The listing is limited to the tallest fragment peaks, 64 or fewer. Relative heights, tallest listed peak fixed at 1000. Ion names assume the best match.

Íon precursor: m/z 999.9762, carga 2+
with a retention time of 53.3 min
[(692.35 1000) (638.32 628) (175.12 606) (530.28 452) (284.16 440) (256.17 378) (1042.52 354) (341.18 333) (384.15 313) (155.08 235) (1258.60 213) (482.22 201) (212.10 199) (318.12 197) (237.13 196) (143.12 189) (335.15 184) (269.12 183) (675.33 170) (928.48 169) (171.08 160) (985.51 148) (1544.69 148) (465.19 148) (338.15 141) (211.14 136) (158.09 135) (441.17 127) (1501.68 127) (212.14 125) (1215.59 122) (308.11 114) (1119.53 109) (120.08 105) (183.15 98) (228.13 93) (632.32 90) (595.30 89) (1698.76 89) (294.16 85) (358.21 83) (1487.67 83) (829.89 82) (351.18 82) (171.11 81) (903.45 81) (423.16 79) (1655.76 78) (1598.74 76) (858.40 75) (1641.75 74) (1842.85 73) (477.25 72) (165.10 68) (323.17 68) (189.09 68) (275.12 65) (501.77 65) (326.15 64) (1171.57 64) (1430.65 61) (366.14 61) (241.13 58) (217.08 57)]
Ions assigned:
| m/z | ion |
|---|---|
| 175.12 | y1 |
| 335.15 | y2 |
| 482.22 | y3 |
| 595.30 | y4 |
| 692.35 | y5 |
| 638.32 | y11^2+ |
| 829.89 | y16^2+ |
| 858.40 | y17^2+ |
| 171.08 | b2 |
| 284.16 | b3 |
| 341.18 | b4 |
| 158.09 | y1-NH3 |
| 318.12 | y2-NH3 |
| 465.19 | y3-NH3 |
| 675.33 | y5-NH3 |
| 928.48 | y7-NH3 |
| 985.51 | y8-NH3 |
| 1042.52 | y9-NH3 |
| 1171.57 | y10-NH3 |
| 1258.60 | y11-NH3 |
| 1430.65 | y13-NH3 |
| 1487.67 | y14-NH3 |
| 1544.69 | y15-NH3 |
| 1641.75 | y16-NH3 |
| 1698.76 | y17-NH3 |
| 323.17 | b4-H2O |
| 477.25 | b6-H2O |
| 256.17 | a3 |
| 143.12 | internal GL-CO |
| 155.08 | internal GP |
| 171.11 | internal GL |
| 183.15 | internal PL-CO |
| 189.09 | internal SE-CO |
| 211.14 | internal PL |
| 212.10 | internal GPG |
| 217.08 | internal SE |
| 228.13 | internal GLG |
| 269.12 | internal GPGG |
| 308.11 | internal FC[Carbamidomethyl] |
| 358.21 | internal PLF |
| 384.15 | internal PGGGD |
| 120.08 | imm F |
Proposed peptides: {"[Acetyl]-AGLGPGGGDSEGGPRPLFC[Carbamidomethyl]R": "90%"}
Modified residues: acetylation on the N-terminus and carbamidomethylation on C19
Formula: C84H131N27O28S
Calculated mass: 1997.9378 Da
Share of listed intensity explained: 77%
Backbone bonds with an ion: 9 of 19
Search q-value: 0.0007

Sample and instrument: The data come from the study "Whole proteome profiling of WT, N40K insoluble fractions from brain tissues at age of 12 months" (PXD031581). The specimen is from Mus musculus. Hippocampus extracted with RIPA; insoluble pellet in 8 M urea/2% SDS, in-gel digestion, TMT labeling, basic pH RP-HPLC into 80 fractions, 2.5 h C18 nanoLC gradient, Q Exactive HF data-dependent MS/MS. Conditions of this sample: run type: fraction series; material: hippocampus; time: 12 months of age; extract: RIPA-insoluble fraction (8 M urea, 2% SDS); tmt mix: wild type and N40K transgenic; fraction: 29. Digestion was done with trypsin. Instrument: Q Exactive HF; fragmentation: HCD.